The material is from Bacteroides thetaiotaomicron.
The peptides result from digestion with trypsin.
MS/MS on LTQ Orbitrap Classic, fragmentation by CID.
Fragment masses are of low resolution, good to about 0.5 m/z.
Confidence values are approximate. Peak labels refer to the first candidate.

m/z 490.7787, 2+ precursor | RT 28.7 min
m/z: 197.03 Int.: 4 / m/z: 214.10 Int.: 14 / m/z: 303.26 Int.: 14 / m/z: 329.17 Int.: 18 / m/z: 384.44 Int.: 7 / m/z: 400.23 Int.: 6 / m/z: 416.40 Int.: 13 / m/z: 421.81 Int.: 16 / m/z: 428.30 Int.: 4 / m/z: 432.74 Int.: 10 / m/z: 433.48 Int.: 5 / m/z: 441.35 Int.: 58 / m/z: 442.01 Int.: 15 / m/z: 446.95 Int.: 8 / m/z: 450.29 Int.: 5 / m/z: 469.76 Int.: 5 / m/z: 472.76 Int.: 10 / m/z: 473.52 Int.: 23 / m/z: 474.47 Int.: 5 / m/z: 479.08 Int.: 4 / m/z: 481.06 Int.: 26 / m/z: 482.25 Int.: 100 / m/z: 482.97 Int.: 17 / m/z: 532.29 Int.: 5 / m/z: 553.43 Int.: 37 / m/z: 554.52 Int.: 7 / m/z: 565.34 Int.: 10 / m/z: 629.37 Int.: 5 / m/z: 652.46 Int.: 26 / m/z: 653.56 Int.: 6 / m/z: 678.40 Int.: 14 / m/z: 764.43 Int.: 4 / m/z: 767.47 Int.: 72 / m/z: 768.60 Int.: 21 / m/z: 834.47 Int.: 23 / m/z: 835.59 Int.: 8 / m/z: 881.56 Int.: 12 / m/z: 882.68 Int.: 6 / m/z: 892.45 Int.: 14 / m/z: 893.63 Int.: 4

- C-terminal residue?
  Lysine, K.

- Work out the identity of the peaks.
  303.26 is y3; 416.40 is y4; 553.43 is y5; 652.46 is y6; 767.47 is y7; 384.44 is y7(2+); 881.56 is y8; 441.35 is y8(2+); 214.10 is b2; 329.17 is b3; 428.30 is b4; 565.34 is b5; 678.40 is b6; 834.47 is b8; 197.03 is b2-NH3; 400.23 is a4; 482.25 is parent-H2O(2+); 554.52 is y5 iso1; 653.56 is y6 iso1; 768.60 is y7 iso1; 835.59 is b8 iso1; 882.68 is y8 iso1

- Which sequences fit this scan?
  VNDVHLGVK
Assignment confidence: very high
Not ruled out: none